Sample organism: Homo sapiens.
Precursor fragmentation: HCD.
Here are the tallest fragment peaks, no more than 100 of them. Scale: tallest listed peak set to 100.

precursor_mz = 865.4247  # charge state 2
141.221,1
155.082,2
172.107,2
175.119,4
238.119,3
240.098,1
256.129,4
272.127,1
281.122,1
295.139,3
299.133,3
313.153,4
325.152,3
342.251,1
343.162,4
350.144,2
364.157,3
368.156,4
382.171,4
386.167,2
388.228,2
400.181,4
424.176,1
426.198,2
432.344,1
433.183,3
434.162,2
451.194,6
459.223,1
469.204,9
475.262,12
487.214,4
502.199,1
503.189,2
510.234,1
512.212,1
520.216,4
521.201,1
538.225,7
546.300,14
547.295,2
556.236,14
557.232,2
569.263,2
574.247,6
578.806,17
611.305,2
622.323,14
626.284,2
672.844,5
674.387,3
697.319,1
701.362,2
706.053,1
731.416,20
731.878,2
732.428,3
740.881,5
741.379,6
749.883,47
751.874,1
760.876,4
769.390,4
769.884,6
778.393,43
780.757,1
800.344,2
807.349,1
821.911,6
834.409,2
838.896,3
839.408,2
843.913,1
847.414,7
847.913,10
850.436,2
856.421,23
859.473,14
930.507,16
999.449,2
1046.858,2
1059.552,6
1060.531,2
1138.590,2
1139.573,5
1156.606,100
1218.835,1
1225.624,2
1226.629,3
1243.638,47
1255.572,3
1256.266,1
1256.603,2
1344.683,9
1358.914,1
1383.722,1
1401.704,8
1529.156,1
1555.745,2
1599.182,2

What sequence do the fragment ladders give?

With m/z 865.4247 and charge 2+, the precursor has a neutral mass of 1728.835 Da.

For the y series, read from the C-terminus and start from water plus a proton (19.018):
y1 175.119: +156.101 = R
y3 388.228: +213.109 = perhaps G + R, or N + V (order unknown)
y4 475.262: +87.034 = S
y5 546.300: +71.038 = A
y6 674.387: +128.087 = K
y7 731.416: +57.029 = G
y8 859.473: +128.057 = Q
y9 930.507: +71.034 = A
y10 1059.552: +129.045 = E
y11 1156.606: +97.054 = P
y12 1243.638: +87.032 = S
y13 1344.683: +101.045 = T
y14 1401.704: +57.021 = G
Whole peptide (MH+) minus the last y ion: 328.14 = a gap that this step does not resolve

Start at 1.007 (a proton) and follow the b series from the N-terminus:
b(n) 386.167: +385.160 = a gap that this step does not resolve
b(n) 487.214: +101.047 = T
b(n) 574.247: +87.033 = S
b(n) 800.344: +226.097 = perhaps E + P (order unknown)
b(n) 1555.745: +755.401 = a gap that this step does not resolve
How far from the last b ion to MH+ minus water? 156.09 = R

Reading, N- to C-terminus: <gap 328.14>GTSPEAQGKAS<gap 213.109>R (unresolved stretches are given as masses).

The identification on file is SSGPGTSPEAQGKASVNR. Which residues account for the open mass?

Gap 328.14 -> SSGP (328.138)
Gap 213.109 -> VN (213.111)
Whole peptide: calculated 1728.839 Da, measured 1728.835.

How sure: 0.99
Assignments: y(1) = 175.119, y(3) = 388.228, y(4) = 475.262, y(5) = 546.300, y(6) = 674.387, y(7) = 731.416, y(8) = 859.473, y(9) = 930.507, y(10) = 1059.552, y(11) = 1156.606, y(11)(2+) = 578.806, y(12) = 1243.638, y(12)(2+) = 622.323, y(13) = 1344.683, y(13)(2+) = 672.844, y(14) = 1401.704, y(14)(2+) = 701.362, y(15)(2+) = 749.883, y(16)(2+) = 778.393, y(17)(2+) = 821.911, b(5) = 386.167, b(6) = 487.214, b(7) = 574.247, b(9) = 800.344, b(17) = 1555.745, y(11)-H2O = 1138.590, y(11)-NH3 = 1139.573, y(12)-H2O = 1225.624, y(15)-H2O(2+) = 740.881, y(16)-H2O(2+) = 769.390, y(16)-NH3(2+) = 769.884, b(5)-H2O = 368.156, b(6)-H2O = 469.204, b(7)-H2O = 556.236, parent-H2O(2+) = 856.421, int. GP = 155.082, int. PGT-H2O = 238.119, int. PGT = 256.129, int. SGPG = 299.133, int. GPGT = 313.153, int. PGTS = 343.162, int. PEAQ = 426.198, y(15)-H2O(2+) iso1 = 741.379, y(12)-H2O iso1 = 1226.629